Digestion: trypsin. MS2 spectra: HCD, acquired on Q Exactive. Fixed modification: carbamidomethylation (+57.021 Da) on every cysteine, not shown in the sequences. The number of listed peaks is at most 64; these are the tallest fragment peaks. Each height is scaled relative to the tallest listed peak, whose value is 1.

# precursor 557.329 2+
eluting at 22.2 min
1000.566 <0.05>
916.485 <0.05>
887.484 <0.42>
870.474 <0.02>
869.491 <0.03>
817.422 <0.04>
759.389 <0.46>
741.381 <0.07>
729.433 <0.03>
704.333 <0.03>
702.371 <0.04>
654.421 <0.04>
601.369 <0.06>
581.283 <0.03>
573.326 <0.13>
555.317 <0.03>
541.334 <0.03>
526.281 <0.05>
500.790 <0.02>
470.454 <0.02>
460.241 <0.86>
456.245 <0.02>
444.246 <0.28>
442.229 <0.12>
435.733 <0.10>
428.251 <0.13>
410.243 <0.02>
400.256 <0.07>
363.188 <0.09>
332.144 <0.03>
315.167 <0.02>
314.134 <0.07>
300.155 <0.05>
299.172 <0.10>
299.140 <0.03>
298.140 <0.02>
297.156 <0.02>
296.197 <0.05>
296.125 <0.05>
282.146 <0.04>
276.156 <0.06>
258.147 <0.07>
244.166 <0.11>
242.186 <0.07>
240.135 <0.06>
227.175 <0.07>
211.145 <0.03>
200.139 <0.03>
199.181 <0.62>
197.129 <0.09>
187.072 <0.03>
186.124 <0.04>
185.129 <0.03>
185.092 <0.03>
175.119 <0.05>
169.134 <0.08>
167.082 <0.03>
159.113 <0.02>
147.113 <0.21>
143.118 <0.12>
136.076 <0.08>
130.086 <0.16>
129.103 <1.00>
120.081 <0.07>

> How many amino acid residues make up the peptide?
10 residues.

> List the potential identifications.
1) IIKGEIPSEK, 0.99

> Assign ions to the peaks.
y1 147.113, y2 276.156, y3 363.188, y4 460.241, y5 573.326, y6 702.371, y7 759.389, y8 887.484, y8++ 444.246, y9 1000.566, y9++ 500.790, b2 227.175, b5 541.334, b6 654.421, y1-H2O 129.103, y1-NH3 130.086, y2-H2O 258.147, y4-H2O 442.229, y5-H2O 555.317, y7-H2O 741.381, y8-NH3++ 435.733, a2 199.181, PS-H2O internal 167.082, PS internal 185.092, KG internal 186.124, GE internal 187.072, IP internal 211.145, IK internal 242.186, GEI-H2O internal 282.146, PSE-H2O internal 296.125, KGE-H2O internal 297.156, GEI internal 300.155, PSE internal 314.134, KGE internal 315.167, IKGE internal 428.251